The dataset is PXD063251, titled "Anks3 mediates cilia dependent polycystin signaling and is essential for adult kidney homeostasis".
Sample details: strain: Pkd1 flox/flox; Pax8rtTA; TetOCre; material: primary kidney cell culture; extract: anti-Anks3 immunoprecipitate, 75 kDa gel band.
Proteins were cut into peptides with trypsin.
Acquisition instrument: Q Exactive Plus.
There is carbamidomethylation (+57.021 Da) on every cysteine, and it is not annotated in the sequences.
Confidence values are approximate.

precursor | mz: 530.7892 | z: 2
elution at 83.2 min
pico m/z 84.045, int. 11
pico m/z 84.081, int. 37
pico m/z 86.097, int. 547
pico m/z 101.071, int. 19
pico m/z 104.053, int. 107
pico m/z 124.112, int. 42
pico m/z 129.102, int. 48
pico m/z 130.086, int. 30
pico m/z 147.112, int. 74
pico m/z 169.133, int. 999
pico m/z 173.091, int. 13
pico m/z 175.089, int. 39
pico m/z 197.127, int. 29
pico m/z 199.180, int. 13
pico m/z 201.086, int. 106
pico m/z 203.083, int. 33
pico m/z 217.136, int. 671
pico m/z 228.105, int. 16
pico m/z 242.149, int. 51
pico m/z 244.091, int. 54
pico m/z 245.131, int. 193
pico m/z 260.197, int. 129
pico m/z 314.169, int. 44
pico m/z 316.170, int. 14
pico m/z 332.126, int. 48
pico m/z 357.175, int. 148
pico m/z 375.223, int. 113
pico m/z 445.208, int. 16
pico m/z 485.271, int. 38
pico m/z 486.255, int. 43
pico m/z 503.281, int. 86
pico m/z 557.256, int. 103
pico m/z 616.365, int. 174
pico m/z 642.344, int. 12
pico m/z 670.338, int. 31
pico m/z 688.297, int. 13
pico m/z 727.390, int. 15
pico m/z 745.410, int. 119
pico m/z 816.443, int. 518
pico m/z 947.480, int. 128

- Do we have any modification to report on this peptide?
  No, there is none to report.

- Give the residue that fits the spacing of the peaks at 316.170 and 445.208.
  gap=129.038; residue=glutamate (E); residue mass=129.043

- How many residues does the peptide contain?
  Its length is 9 residues.

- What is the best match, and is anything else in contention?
  #1 LMAEIQDLK - 0.99

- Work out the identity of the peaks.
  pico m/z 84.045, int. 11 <imm(E-18)>
pico m/z 84.081, int. 37 <imm(K-17)>
pico m/z 86.097, int. 547 <imm(L/I)>
pico m/z 101.071, int. 19 <imm(Q)>
pico m/z 104.053, int. 107 <imm(M)>
pico m/z 124.112, int. 42 <?>
pico m/z 129.102, int. 48 <y1-18>
pico m/z 130.086, int. 30 <y1-17>
pico m/z 147.112, int. 74 <y1>
pico m/z 169.133, int. 999 <?>
pico m/z 173.091, int. 13 <internal AE-28>
pico m/z 175.089, int. 39 <internal MA-28>
pico m/z 197.127, int. 29 <?>
pico m/z 199.180, int. 13 <?>
pico m/z 201.086, int. 106 <internal AE>
pico m/z 203.083, int. 33 <internal MA>
pico m/z 217.136, int. 671 <a2>
pico m/z 228.105, int. 16 <?>
pico m/z 242.149, int. 51 <internal IQ>
pico m/z 244.091, int. 54 <internal QD>
pico m/z 245.131, int. 193 <b2>
pico m/z 260.197, int. 129 <y2>
pico m/z 314.169, int. 44 <internal AEI>
pico m/z 316.170, int. 14 <b3>
pico m/z 332.126, int. 48 <internal MAE>
pico m/z 357.175, int. 148 <internal IQD>
pico m/z 375.223, int. 113 <y3>
pico m/z 445.208, int. 16 <b4>
pico m/z 485.271, int. 38 <y4-18>
pico m/z 486.255, int. 43 <y4-17>
pico m/z 503.281, int. 86 <y4>
pico m/z 557.256, int. 103 <?>
pico m/z 616.365, int. 174 <y5>
pico m/z 642.344, int. 12 <?>
pico m/z 670.338, int. 31 <?>
pico m/z 688.297, int. 13 <?>
pico m/z 727.390, int. 15 <y6-18>
pico m/z 745.410, int. 119 <y6>
pico m/z 816.443, int. 518 <y7>
pico m/z 947.480, int. 128 <y8>

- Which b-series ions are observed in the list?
  b2, b3 and b4.

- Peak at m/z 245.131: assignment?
  The peak at m/z 245.131 is the ion b2, which here means the first 2 residues (LM), charge 1+.